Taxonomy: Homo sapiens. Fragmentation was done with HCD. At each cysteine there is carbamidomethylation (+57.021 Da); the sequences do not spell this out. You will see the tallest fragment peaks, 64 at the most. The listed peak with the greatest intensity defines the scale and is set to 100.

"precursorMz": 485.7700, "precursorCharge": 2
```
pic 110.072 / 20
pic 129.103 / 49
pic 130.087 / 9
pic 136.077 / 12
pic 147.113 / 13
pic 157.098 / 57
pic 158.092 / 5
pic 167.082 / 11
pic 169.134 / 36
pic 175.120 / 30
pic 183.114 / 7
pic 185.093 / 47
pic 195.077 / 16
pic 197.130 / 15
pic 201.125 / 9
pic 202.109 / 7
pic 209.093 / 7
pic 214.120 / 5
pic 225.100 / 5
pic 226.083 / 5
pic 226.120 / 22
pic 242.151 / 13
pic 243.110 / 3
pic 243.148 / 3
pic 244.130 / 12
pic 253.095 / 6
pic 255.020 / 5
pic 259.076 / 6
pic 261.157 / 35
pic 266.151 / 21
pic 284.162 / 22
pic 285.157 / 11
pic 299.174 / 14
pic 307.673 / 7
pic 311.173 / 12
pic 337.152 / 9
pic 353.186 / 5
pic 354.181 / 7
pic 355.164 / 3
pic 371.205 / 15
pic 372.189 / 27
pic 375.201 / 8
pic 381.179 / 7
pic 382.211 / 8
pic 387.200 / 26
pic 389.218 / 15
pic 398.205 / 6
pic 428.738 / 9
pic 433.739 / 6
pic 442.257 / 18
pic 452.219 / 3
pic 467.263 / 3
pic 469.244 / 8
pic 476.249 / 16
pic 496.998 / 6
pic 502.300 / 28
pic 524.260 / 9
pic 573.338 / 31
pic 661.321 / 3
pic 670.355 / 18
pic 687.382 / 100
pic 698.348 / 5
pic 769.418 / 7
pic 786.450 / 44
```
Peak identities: 147.113 (y1), 261.157 (y2), 389.218 (y3), 502.300 (y4), 573.338 (y5), 687.382 (y6), 786.450 (y7), 442.257 (y8^2), 185.093 (b2), 284.162 (b3), 398.205 (b4), 469.244 (b5), 129.103 (y1-H2O), 130.087 (y1-NH3), 243.148 (y2-H2O), 244.130 (y2-NH3), 371.205 (y3-H2O), 372.189 (y3-NH3), 670.355 (y6-NH3), 769.418 (y7-NH3), 433.739 (y8-NH3^2), 167.082 (b2-H2O), 266.151 (b3-H2O), 381.179 (b4-NH3), 452.219 (b5-NH3), 157.098 (a2), 169.134 (internal-PV-CO), 197.130 (internal-PV), 214.120 (internal-VN), 242.151 (internal-LQ), 243.110 (internal-QN), 285.157 (internal-VNA), 299.174 (internal-NAL), 311.173 (internal-PVN), 382.211 (internal-PVNA)
Top candidate: SPVNALQNK
Probability: 0.99
Formula: C41H71N13O14 | From protein: THO complex subunit 2 (THOC2, Q8NI27) | Residues: 407-415 | Protein's organism: Homo sapiens | Residues whose order the peaks leave open: none